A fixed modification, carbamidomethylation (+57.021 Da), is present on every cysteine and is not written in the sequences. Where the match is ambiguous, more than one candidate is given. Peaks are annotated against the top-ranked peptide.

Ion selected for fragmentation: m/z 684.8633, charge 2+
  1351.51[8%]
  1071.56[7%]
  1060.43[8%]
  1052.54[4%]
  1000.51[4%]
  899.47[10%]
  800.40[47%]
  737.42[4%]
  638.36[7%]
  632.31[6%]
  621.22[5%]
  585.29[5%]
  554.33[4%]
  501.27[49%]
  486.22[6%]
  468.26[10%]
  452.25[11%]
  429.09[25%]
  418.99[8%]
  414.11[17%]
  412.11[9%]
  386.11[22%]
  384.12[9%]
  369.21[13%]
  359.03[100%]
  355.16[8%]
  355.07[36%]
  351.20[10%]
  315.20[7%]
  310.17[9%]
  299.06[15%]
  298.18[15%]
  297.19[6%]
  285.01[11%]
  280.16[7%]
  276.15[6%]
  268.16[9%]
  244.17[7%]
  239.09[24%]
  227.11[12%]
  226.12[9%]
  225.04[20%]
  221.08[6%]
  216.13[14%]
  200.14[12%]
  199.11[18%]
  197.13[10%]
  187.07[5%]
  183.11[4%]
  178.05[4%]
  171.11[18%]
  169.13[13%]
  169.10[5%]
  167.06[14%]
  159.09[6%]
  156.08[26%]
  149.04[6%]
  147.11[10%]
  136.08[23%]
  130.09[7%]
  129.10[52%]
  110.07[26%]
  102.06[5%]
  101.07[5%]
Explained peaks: [(101.07, "imm. Q"), (102.06, "imm. E"), (129.10, "y1-H2O"), (130.09, "y1-NH3"), (147.11, "y1"), (171.11, "a2"), (199.11, "b2"), (268.16, "internal-PVA"), (276.15, "y2"), (280.16, "b3-H2O"), (298.18, "b3"), (351.20, "b4-H2O"), (355.16, "internal-PQE"), (369.21, "b4"), (452.25, "b5-H2O"), (501.27, "y4"), (632.31, "y5"), (737.42, "b8"), (800.40, "y7"), (899.47, "y8"), (1000.51, "y9"), (1071.56, "y10")]
Candidate: TPVATVPAMPQEK
Match confidence: 99%
Chemical formula: C60H101N15O19S
Calculated mass: 1367.7119 Da
Error: +0.1 ppm
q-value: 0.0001
Neutral mass: 1367.712 Da
Residues the ladder does not order: T1-P2, P7-A8, P10-Q11

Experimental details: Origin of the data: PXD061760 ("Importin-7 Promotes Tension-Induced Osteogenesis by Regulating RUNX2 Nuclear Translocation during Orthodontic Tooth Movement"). Sample source (organism): Rattus norvegicus. Sample conditions: material: bone marrow mesenchymal stem cells (lysate); pull-down: IgG control; extract: immunoprecipitate. enzyme=trypsin. The spectra were recorded on Q Exactive. Where isotope peaks gave a fragment's charge, it was converted to its singly charged m/z.